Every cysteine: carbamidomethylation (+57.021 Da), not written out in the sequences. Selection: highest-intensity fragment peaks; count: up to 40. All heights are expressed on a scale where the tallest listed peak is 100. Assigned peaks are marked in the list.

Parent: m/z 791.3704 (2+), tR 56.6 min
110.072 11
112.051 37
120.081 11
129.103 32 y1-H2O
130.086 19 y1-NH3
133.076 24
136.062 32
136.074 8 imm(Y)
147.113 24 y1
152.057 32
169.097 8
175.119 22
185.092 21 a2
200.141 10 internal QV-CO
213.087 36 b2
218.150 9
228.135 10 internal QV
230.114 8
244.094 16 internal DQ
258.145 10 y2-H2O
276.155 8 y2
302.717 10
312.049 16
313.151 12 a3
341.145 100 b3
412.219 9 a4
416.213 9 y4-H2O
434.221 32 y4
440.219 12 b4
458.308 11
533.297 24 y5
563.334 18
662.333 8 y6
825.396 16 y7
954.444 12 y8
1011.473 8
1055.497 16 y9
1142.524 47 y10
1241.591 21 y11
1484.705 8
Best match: PDQVSTEYEVGTEK
Match confidence: almost certain
Formula: C67H104N16O28
Mass error: +3.6 ppm
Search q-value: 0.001
From protein: rRNA biogenesis protein RRP5 (let-716, Q18038)
Protein's organism: Caenorhabditis elegans

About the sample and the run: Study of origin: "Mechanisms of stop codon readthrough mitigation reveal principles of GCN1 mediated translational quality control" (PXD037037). Species in the dataset: Caenorhabditis elegans and Homo sapiens. Proteolytic enzyme: trypsin. Recorded with HCD fragmentation (instrument: Q Exactive HF).